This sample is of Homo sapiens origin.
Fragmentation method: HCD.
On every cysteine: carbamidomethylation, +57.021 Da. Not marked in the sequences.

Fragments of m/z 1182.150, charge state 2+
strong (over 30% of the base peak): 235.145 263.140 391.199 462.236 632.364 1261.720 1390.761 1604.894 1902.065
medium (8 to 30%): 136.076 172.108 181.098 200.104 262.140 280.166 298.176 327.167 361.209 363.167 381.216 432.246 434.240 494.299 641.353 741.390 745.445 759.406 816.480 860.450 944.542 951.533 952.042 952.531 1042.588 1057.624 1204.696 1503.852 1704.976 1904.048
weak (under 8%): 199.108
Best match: YVQAPTVTIEGFLQALSLAVDK (prob. 0.99)
PTMs: none
Molecular formula: C109H175N25O33
Monoisotopic mass: 2362.2784 Da
Cleavages seen: 16 of 21
Organism: Homo sapiens
Ions assigned:
- immonium Y, 136.076
- internal QA-CO, 172.108
- internal PT-H2O, 181.098
- internal PT, 199.108
- internal QA, 200.104
- a2, 235.145
- y2, 262.140
- b2, 263.140
- internal PTV-H2O, 280.166
- internal PTV, 298.176
- y3, 361.209
- b3, 391.199
- y4, 432.246
- a4, 434.240
- b4, 462.236
- y6, 632.364
- internal PTVTIE, 641.353
- b7-H2O, 741.390
- y7, 745.445
- b7, 759.406
- y8, 816.480
- b8, 860.450
- y9, 944.542
- y18 2+, 951.533
- y18 2+ iso1, 952.042
- y10, 1057.624
- y11, 1204.696
- y12, 1261.720
- y13, 1390.761
- y14, 1503.852
- y15, 1604.894
- y18, 1902.065